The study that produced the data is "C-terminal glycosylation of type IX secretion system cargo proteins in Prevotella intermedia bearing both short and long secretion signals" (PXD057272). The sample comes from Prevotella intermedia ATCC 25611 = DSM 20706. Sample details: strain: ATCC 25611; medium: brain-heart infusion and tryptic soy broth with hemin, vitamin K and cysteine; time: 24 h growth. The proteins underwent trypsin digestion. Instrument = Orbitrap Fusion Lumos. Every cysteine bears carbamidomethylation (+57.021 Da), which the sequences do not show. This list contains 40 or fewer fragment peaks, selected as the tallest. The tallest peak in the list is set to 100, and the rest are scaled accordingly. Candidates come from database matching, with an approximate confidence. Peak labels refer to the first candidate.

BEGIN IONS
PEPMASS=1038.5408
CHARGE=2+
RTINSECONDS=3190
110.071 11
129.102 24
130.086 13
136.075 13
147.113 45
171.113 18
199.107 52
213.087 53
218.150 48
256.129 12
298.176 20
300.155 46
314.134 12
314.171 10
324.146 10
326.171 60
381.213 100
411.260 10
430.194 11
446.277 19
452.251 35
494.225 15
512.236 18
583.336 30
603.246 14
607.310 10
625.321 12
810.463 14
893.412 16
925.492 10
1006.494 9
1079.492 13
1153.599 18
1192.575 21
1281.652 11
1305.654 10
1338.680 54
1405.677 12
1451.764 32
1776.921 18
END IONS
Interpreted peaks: 147.11: y1 +K, 446.28: y3 +WI, 583.34: y4 +H, 810.46: y6 +NI, 925.49: y7 +D, 1153.60: y9 +LD, 1281.65: y10 +Q, 1338.68: y11 +G, 1451.76: y12 +I, 1776.92: y15 +PDI, 199.11: b2 +(+26)-TA, 300.16: b3 +T, 512.24: b5 +PD, 625.32: b6 +I, 129.10: y1-H2O, 130.09: y1-NH3, 494.23: b5-H2O, 607.31: b6-H2O, 171.11: a2, 213.09: int(PD), 314.13: int(TPD), 324.15: int(HW), 326.17: int(PDI), 110.07: immonium H
Ranking:
* (+26)-TATPDIIGQLDDNIHWIK (favoured)
Measured neutral mass: 2075.067 Da